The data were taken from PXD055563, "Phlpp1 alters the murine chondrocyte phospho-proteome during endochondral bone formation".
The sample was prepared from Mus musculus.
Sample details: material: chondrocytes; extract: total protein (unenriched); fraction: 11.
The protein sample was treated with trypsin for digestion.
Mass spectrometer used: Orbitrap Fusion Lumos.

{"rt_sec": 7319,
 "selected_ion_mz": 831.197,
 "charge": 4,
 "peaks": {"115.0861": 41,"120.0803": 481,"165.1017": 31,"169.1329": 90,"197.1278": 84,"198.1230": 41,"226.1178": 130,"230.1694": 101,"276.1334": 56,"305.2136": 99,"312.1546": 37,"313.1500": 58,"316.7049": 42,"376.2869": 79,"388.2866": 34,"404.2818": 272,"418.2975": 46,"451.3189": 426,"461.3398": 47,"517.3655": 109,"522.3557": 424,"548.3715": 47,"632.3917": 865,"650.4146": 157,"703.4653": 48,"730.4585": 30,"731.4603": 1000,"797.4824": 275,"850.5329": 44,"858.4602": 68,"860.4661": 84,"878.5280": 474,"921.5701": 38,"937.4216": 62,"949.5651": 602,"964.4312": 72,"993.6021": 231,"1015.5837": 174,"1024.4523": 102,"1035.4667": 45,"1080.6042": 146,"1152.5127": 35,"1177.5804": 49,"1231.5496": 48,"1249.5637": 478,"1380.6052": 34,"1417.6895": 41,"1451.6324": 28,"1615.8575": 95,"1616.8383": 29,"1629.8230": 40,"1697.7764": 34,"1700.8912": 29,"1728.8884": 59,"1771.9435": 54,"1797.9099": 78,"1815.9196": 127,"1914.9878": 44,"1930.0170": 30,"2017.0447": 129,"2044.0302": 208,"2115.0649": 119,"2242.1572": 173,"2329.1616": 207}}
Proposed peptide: none found